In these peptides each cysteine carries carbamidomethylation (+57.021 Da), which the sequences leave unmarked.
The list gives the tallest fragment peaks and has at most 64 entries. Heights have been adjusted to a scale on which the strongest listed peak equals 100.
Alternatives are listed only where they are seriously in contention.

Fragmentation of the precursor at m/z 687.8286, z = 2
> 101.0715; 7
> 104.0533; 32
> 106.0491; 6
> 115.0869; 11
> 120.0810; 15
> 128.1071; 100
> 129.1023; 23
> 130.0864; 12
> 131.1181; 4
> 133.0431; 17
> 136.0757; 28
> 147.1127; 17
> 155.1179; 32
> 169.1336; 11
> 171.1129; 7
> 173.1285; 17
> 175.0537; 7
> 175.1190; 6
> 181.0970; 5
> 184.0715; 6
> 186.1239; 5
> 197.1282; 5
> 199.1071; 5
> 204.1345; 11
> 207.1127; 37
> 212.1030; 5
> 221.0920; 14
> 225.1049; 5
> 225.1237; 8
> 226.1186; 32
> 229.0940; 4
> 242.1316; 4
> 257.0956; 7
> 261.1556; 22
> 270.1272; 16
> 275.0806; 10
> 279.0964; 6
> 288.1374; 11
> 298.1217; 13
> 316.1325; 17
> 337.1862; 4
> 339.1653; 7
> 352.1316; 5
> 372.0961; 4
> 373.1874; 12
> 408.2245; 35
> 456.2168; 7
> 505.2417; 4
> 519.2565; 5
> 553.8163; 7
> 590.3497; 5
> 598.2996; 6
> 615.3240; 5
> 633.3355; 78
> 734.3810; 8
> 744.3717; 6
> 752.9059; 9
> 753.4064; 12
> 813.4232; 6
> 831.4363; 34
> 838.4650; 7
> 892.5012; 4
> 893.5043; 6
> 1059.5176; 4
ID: (+42.01)-LCNNPTPQFGGK (very high, 99%)
Modifications: acetylation on the N-terminus; Molecular formula: C59H91N17O19S; Calculated monoisotopic mass: 1373.6398 Da; Precursor error: +2.1 ppm; Matched intensity: 59%; Taxon: Homo sapiens; Observed mass: 1373.643 Da
Fragment assignments:
147.1127 → y1 +K
204.1345 → y2 +G
261.1556 → y3 +G
408.2245 → y4 +F
633.3355 → y6 +PQ
734.3810 → y7 +T
831.4363 → y8 +P
1059.5176 → y10 +NN
316.1325 → b2 +(+42.01)-LC
129.1023 → y1-H2O
130.0864 → y1-NH3
186.1239 → y2-H2O
519.2565 → y5-NH3
813.4232 → y8-H2O
298.1217 → b2-H2O
128.1071 → a1
288.1374 → a2
171.1129 → int. PT-CO
181.0970 → int. PT-H2O
199.1071 → int. PT
212.1030 → int. NP
226.1186 → int. PQ
229.0940 → int. NN
275.0806 → int. CN
373.1874 → int. PQF
101.0715 → imm(Q)
120.0810 → imm(F)
133.0431 → imm(C(cam))

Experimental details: Species: Homo sapiens. The sample: health: Merkel cell carcinoma; material: extracellular vesicles (exosomes) from cell culture; strain: MCC13. Digestion of the proteins employed trypsin. MS2 fragmentation method: HCD.